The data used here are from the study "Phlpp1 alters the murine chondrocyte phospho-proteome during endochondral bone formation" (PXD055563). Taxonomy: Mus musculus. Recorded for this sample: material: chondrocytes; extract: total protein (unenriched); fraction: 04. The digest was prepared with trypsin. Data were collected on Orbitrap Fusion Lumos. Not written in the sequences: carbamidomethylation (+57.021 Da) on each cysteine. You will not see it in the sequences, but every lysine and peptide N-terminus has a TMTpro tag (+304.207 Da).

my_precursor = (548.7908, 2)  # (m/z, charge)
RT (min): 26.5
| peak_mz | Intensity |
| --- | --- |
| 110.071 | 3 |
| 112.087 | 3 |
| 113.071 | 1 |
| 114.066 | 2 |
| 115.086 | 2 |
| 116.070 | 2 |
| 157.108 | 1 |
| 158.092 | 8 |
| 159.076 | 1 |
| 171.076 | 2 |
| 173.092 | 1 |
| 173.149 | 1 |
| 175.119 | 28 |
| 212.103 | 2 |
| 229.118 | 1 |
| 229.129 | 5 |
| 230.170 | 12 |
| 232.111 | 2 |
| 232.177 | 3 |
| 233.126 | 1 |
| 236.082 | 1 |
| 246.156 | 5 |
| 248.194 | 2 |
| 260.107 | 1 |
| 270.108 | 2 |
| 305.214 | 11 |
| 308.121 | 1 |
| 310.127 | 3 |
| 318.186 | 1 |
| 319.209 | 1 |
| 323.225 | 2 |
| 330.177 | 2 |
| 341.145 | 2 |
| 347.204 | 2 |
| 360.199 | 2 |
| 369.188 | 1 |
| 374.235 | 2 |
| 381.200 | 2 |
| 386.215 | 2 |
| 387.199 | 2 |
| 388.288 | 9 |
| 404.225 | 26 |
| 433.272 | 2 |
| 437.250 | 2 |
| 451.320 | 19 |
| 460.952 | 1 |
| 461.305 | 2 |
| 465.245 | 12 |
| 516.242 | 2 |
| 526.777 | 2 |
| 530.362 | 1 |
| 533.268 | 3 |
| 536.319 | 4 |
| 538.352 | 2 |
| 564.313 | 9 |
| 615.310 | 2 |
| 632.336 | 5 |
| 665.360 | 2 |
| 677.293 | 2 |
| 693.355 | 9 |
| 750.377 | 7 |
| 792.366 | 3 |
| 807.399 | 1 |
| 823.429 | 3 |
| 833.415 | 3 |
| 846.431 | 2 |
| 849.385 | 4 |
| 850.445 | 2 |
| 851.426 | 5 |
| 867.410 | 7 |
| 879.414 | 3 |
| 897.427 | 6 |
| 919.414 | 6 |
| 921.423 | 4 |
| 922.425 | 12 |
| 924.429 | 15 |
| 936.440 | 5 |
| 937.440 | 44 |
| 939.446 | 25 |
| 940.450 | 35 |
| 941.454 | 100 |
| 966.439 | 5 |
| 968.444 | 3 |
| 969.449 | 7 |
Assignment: CVEGTAR - 0.99
Formula: C38[13C]7H78N12[15N]2O15S; Calculated mass: 1095.5667 Da; Error: +0.3 ppm; Explained intensity: 29%; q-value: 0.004; Measured neutral mass: 1095.567 Da; Peptide ends: one end was not made by the enzyme; Order taken from the database: none
Peak assignments: 175.119 y(1), 404.225 y(4), 465.245 b(1), 305.214 tag ion, 564.313 b(2), 693.355 b(3), 158.092 y(1)-NH3, 750.377 b(4), 229.129 y(2)-NH3, 246.156 y(2), 632.336 y(6), 851.426 b(5), 536.319 a(2), 112.087 imm R-NH3, 823.429 a(5), 533.268 y(5), 833.415 b(5)-H2O, 387.199 y(4)-NH3, 437.250 a(1), 516.242 y(5)-NH3, 347.204 y(3), 665.360 a(3), 330.177 y(3)-NH3, 386.215 y(4)-H2O, 615.310 y(6)-NH3, 157.108 y(1)-H2O